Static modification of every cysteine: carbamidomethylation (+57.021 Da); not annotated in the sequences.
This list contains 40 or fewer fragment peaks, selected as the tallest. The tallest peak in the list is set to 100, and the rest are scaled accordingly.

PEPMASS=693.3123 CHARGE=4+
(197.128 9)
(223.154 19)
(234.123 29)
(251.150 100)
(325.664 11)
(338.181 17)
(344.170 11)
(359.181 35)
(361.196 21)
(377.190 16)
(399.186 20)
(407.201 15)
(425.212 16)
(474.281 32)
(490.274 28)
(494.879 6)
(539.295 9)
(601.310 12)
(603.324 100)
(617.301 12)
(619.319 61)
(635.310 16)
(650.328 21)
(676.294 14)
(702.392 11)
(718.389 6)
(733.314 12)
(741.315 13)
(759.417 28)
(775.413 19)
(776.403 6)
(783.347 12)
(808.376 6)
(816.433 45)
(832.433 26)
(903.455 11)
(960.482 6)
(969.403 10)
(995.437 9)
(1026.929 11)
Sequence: LHSSPQM(ox)AAQHNM(diox)VDDGSGGVEIWR 75%; LHSSPQMAAQH(ox)NM(diox)VDDGSGGVEIWR 5%; anything else 20%
The doubt is over which residue is modified.
Protein's organism: Mus musculus
Precursor neutral mass: 2769.220 Da
Interpreted peaks, assuming the first:
(197.128 9) "unknown"
(223.154 19) "a2"
(234.123 29) "unknown"
(251.150 100) "b2"
(325.664 11) "b6++"
(338.181 17) "b3"
(344.170 11) "y2-NH3"
(359.181 35) "unknown"
(361.196 21) "y2"
(377.190 16) "unknown"
(399.186 20) "b7++"
(407.201 15) "b4-H2O"
(425.212 16) "b4"
(474.281 32) "y3"
(490.274 28) "unknown"
(494.879 6) "unknown"
(539.295 9) "unknown"
(601.310 12) "unknown"
(603.324 100) "y4"
(617.301 12) "unknown"
(619.319 61) "unknown"
(635.310 16) "unknown"
(650.328 21) "b6"
(676.294 14) "unknown"
(702.392 11) "y5"
(718.389 6) "unknown"
(733.314 12) "unknown"
(741.315 13) "b13++"
(759.417 28) "y6"
(775.413 19) "unknown"
(776.403 6) "unknown"
(783.347 12) "unknown"
(808.376 6) "unknown"
(816.433 45) "y7"
(832.433 26) "unknown"
(903.455 11) "unknown"
(960.482 6) "y9"
(969.403 10) "unknown"
(995.437 9) "unknown"
(1026.929 11) "unknown"

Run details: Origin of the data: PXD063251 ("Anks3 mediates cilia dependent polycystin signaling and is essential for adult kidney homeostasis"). Biological source: Mus musculus. Recorded for this sample: strain: Pkd1 flox/flox; Pax8rtTA; TetOCre; material: primary kidney cell culture; extract: anti-Anks3 immunoprecipitate, 75 kDa gel band. Proteins were cut into peptides with trypsin. Instrument | Q Exactive Plus.